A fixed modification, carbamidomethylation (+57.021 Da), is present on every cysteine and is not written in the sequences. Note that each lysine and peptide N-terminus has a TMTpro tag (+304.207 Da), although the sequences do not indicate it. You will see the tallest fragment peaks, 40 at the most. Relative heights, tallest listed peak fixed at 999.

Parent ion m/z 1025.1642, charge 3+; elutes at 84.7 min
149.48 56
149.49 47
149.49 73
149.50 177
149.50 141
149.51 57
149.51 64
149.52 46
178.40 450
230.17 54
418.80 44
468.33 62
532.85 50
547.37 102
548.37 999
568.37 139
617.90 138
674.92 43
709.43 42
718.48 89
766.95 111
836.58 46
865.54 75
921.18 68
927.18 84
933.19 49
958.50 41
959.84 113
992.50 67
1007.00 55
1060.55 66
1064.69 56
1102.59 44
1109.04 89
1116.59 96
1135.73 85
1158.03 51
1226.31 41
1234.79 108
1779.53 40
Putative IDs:
- KVVEAVNS(+79.97)DS(+79.97)DS(+79.97)EFGIPK	very high
Elemental formula: C107[13C]21H211N24[15N]6O49P3
Calculated monoisotopic mass: 3072.4681 Da
Intensity explained: 52%
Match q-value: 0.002
Species: Homo sapiens
Annotation:
- b2 2+, 418.80
- b3 2+, 468.33
- b4 2+, 532.85
- y2, 548.37
- b5 2+, 568.37
- b6 2+, 617.90
- b7 2+, 674.92
- b8-H3PO4 2+, 709.43
- y4, 718.48
- b9-H3PO4 2+, 766.95
- b2, 836.58
- y5, 865.54
- precursor-H3PO4 3+, 992.50
- b4, 1064.69
- b5, 1135.73
- b15-H3PO4 2+, 1158.03
- b6, 1234.79

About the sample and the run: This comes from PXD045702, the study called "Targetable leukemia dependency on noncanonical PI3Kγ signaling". Sample origin: Homo sapiens. The sample: extract: phosphopeptide enrichment (Fe-NTA). The proteins were cleaved with trypsin. Fragmentation: HCD; instrument: Orbitrap Fusion Lumos.